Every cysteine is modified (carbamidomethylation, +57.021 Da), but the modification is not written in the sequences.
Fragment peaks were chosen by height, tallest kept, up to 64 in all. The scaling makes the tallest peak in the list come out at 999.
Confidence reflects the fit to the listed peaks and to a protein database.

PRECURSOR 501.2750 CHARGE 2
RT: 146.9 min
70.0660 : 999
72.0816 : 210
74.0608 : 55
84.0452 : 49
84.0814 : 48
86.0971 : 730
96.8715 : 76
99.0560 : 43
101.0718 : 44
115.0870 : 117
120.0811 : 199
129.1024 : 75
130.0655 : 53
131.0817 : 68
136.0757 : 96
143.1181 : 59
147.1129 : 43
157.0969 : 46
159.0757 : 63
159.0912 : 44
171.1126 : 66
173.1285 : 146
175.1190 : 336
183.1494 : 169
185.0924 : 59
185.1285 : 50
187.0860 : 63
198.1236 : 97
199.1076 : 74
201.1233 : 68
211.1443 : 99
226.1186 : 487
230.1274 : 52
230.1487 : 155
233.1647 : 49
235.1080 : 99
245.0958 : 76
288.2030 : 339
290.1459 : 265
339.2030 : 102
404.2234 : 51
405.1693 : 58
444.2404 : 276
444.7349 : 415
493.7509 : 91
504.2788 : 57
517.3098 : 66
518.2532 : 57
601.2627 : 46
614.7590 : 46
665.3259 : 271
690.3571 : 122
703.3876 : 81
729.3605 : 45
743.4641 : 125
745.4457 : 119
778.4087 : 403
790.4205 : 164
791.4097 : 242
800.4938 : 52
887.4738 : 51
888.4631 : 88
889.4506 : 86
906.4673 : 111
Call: LPTWTDIR (99%)
Mods: none; Matched intensity: 43%; Bonds covered: 6 of 7; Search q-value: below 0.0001; Stretches of unproven order: T5-D6
Fragment ions:
Imm-P	70.0660
Imm-L/I	86.0971
y7^2	444.7349
y2	288.2030
y1	175.1190
y6	791.4097
a2	183.1494
y5	690.3571
b2	211.1443
y7	888.4631
int(PT)	199.1076
int(PT-28)	171.1126
y4	504.2788
Imm-T	74.0608
int(PTWTD)	601.2627
Imm-W	159.0912

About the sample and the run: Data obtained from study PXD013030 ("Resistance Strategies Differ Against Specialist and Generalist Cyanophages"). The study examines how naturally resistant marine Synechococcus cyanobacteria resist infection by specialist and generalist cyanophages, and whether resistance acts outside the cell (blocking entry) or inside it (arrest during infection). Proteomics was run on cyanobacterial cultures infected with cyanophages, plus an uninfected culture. The sample: organism: Synechococcus; treatment: cyanophage infection. Protein digestion was performed with trypsin. Data were collected with HCD fragmentation on Q Exactive.